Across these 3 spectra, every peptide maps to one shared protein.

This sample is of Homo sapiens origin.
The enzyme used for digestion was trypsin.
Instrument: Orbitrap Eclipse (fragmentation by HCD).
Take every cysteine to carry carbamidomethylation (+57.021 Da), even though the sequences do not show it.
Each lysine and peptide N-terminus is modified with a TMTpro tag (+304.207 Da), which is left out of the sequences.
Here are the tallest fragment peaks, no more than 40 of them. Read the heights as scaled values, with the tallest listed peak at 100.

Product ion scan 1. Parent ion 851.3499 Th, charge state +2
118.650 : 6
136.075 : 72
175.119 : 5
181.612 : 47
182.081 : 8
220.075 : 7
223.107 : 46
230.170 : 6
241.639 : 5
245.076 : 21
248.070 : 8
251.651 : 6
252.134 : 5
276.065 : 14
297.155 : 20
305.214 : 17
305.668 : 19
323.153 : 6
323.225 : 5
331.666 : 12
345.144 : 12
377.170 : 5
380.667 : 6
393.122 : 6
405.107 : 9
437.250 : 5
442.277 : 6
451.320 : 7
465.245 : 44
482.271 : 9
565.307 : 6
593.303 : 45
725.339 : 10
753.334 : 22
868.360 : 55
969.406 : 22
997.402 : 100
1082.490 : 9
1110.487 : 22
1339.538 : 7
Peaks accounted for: y1+ (182.081) | y2+ (345.144) | b1+ (465.245) | b2+ (593.303) | b3+ (753.334) | b4+ (868.360) | b5+ (997.402) | b6+ (1110.487) | b8-H2O+ (1339.538) | a1+ (437.250) | a2+ (565.307) | a3+ (725.339) | a5+ (969.406) | a6+ (1082.490) | internal CS-CO (220.075) | internal DE (245.076) | internal CS (248.070) | internal CD (276.065) | internal CDE (405.107) | immonium Y (136.075) | whole tag (305.214)
Call: CQCDELCSYY 99%

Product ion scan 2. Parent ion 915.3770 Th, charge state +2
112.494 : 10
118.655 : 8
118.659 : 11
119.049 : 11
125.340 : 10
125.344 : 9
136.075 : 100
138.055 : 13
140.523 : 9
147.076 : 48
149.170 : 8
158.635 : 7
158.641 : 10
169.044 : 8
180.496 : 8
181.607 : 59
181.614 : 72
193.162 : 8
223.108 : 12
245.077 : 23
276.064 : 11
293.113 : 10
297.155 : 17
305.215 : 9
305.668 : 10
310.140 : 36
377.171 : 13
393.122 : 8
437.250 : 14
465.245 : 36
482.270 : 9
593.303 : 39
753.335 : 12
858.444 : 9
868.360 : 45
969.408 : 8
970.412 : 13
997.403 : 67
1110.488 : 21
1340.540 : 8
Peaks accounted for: y1+ (147.076) | y2+ (310.140) | b1+ (465.245) | b2+ (593.303) | b3+ (753.335) | b4+ (868.360) | b5+ (997.403) | b6+ (1110.488) | y2-NH3+ (293.113) | a1+ (437.250) | a5+ (969.408) | internal DE (245.077) | internal CD (276.064) | immonium Y (136.075) | whole tag (305.215)
Call: CQCDELCSYYQ 99%

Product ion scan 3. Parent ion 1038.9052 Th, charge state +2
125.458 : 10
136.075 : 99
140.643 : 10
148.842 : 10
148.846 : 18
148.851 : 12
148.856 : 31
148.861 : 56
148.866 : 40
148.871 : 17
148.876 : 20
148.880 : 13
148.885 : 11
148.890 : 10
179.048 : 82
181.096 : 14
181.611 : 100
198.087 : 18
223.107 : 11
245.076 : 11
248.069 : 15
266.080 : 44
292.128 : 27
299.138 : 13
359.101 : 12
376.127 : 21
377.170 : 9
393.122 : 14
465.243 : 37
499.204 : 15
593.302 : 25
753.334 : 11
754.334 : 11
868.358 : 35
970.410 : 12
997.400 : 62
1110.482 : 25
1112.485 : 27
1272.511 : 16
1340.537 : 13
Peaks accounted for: y1+ (179.048) | y2+ (266.080) | b1+ (465.243) | b2+ (593.302) | b3+ (753.334) | b4+ (868.358) | b5+ (997.400) | b6+ (1110.482) | y2-H2O+ (248.069) | y3-H2O+ (376.127) | internal DE (245.076) | internal YQ (292.128) | immonium Y (136.075)
Call: CQCDELCSYYQSC 99%

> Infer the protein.
Vitronectin (VTN, P04004).

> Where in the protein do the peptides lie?
CQCDELCSYY (38-47), CQCDELCSYYQ (38-48), CQCDELCSYYQSC (38-50).

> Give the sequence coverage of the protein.
That is 13 of 478 residues, so 3%.